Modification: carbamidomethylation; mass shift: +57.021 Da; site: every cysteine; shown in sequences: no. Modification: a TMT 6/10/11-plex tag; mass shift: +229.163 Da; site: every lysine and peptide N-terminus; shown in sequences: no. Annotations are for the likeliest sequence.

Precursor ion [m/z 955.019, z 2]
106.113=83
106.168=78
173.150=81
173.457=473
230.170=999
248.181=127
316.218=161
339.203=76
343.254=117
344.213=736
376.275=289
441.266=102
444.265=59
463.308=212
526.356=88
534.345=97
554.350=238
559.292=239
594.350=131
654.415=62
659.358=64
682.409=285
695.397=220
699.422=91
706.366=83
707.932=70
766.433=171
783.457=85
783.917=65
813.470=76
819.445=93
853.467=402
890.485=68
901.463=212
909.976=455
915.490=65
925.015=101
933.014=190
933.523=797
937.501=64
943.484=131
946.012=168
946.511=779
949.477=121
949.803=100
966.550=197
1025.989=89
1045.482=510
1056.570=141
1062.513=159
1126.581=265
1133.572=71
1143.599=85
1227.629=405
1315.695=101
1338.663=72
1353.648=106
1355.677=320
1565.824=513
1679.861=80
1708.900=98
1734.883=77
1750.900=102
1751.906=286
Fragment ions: 376.275: y1 +K, 463.308: y2 +S, 594.350: y3 +M, 695.397: y4 +T, 766.433: y5 +A, 853.467: y6 +S, 966.550: y7 +L, 1126.581: y8 +C, 1227.629: y9 +T, 1355.677: y10 +Q, 1565.824: y12 +PL, 344.213: b1 +N, 441.266: b2 +P, 554.350: b3 +L, 682.409: b4 +Q, 783.457: b5 +T, 943.484: b6 +C, 1056.570: b7 +L, 1143.599: b8 +S, 1315.695: b10 +AT, 1338.663: y10-NH3, 316.218: a1, 526.356: a3, 654.415: a4, 915.490: a6, 946.012: p-H2O++, 946.511: p-NH3++, 339.203: int(PLQ), 230.170: intact tag
Likeliest peptide: NPLQTCLSATMSK (very strong, 99%)
Share of listed intensity explained: 57%
From protein: IQ domain-containing protein N (IQCN, Q9H0B3)
Species: Homo sapiens

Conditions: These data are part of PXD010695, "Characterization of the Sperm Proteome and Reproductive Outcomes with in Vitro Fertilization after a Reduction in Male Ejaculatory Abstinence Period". The origin of the sample is Homo sapiens. Experimental condition: material: sperm from semen; clinical group: normal. The proteins underwent trypsin digestion. Fragmentation: HCD; instrument: Orbitrap Fusion.